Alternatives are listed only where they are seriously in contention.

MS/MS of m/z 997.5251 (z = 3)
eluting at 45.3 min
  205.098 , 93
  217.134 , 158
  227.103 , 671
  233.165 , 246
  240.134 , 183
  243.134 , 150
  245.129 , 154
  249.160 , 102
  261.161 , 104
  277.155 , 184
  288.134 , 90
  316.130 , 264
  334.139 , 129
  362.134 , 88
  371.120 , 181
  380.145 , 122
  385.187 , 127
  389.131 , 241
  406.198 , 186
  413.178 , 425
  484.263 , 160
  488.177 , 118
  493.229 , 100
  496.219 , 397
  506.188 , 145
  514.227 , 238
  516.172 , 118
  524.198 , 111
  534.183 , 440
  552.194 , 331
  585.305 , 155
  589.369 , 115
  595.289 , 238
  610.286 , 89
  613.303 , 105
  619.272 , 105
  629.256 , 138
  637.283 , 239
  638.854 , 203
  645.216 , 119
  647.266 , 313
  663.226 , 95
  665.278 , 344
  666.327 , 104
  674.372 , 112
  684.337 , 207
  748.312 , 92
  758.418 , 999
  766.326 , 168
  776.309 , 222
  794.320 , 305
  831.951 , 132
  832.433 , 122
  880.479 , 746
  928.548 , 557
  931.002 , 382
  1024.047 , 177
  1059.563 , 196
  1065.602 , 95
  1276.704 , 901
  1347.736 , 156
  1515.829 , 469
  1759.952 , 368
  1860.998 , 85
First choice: FLPEWTVAWTPFPAAPNHPLETLLSR
Match confidence: 0.90
Molecular formula: C144H208N34O36
Share of listed intensity explained: 56%
Backbone bonds with an ion: 12 of 25
Stretches of unproven order: F1-L2, P3-V7, P13-A14, P16-N17, P19-E21, T22-R26
Fragment assignments:
int(PF-CO): 217.134
int(PE): 227.103
a(2): 233.165
int(PAA): 240.134
int(LE): 243.134
int(PF): 245.129
b(2): 261.161
int(WT): 288.134
int(EW): 316.130
int(WTP): 385.187
int(PEWT): 514.227
y(5): 589.369
y(11) 2+: 638.854
y(12) 2+: 674.372
int(PEWTVA): 684.337
y(14) 2+: 758.418
y(15) 2+: 831.951
y(16) 2+: 880.479
y(8): 928.548
y(17) 2+: 931.002
y(18) 2+: 1024.047
y(19) 2+: 1059.563
y(9): 1065.602
y(11): 1276.704
y(12): 1347.736
y(14): 1515.829
y(16): 1759.952
y(17): 1860.998

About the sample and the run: The proteins were cleaved with trypsin. Note that the data were acquired on Q Exactive with HCD fragmentation.